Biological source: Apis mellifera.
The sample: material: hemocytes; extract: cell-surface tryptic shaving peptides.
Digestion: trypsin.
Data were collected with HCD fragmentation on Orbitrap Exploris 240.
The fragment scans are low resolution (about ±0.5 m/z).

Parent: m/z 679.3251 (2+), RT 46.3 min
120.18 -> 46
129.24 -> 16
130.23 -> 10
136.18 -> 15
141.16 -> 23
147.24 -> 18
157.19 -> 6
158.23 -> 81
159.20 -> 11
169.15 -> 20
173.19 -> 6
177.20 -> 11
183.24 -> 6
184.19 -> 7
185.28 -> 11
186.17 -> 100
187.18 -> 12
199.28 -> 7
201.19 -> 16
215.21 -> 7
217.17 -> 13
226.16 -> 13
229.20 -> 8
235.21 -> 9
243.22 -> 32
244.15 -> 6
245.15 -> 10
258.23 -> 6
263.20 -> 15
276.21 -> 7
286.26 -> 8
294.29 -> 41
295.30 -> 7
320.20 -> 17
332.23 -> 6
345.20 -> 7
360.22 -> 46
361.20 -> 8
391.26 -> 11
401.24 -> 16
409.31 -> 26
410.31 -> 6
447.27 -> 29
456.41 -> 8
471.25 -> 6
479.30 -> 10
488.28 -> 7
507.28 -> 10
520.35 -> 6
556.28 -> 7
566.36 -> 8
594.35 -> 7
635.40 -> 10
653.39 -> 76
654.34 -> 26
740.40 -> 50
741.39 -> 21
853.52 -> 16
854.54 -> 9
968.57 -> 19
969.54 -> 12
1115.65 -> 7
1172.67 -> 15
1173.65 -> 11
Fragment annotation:
147.24 y_1 +K
294.29 y_2 +F
409.31 y_3 +D
556.28 y_4 +F
653.39 y_5 +P
740.40 y_6 +S
853.52 y_7 +I
968.57 y_8 +D
1115.65 y_9 +F
1172.67 y_10 +G
186.17 b_2 +NA
243.22 b_3 +G
129.24 y_1-H2O
276.21 y_2-H2O
391.26 y_3-H2O
635.40 y_5-H2O
169.15 b_2-NH3
226.16 b_3-NH3
488.28 b_5-NH3
158.23 a_2
215.21 a_3
120.18 F immonium
410.31 y_3 isotope
654.34 y_5 isotope
741.39 y_6 isotope
854.54 y_7 isotope
969.54 y_8 isotope
1173.65 y_10 isotope
First choice: NAGFDISPFDFK
ID confidence: 0.99
Chemical formula: C64H88N14O19
Calculated mass: 1356.6350 Da
Mass error: +0.5 ppm
Matched intensity: 64%
Cleavages seen: 10 of 11
From protein: sphinganine-1-phosphate aldolase (551593, A0A7M7GS11)
Species: Apis mellifera